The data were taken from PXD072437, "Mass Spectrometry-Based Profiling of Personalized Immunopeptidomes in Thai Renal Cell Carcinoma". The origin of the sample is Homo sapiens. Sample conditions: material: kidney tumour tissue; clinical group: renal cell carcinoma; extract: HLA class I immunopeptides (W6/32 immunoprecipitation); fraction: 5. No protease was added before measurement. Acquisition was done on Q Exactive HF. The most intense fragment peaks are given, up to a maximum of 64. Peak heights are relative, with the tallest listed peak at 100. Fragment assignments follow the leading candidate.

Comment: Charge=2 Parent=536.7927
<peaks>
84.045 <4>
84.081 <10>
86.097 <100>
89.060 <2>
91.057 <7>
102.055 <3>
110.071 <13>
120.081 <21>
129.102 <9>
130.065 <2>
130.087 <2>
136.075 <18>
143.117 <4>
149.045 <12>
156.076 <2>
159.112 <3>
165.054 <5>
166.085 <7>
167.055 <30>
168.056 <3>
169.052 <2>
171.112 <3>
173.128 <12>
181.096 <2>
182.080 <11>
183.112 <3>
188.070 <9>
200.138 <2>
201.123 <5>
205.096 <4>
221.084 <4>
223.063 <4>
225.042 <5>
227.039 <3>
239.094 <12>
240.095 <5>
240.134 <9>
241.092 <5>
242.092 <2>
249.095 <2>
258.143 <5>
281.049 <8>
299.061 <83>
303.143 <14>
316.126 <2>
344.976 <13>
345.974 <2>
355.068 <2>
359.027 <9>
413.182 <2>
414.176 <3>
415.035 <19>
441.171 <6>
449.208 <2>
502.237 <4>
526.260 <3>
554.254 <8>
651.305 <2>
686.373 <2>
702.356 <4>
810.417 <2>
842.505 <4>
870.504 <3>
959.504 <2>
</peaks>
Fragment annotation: 166.09 y1 +F | 303.14 y2 +H | 502.24 y4 +AQ | 702.36 y6 +SI | 201.12 b2 +LS | 258.14 b3 +G | 414.18 y3-NH3 | 183.11 b2-H2O | 240.13 b3-H2O | 173.13 a2 | 84.05 imm(Q-NH3) | 86.10 imm(L/I) | 110.07 imm(H) | 120.08 imm(F)
Proposed peptide: LSGLSIAQHF - 99%
Modifications: none
Calculated monoisotopic mass: 1071.5713 Da
Share of listed intensity explained: 36%
Bonds covered: 6 of 9
Taxon: Homo sapiens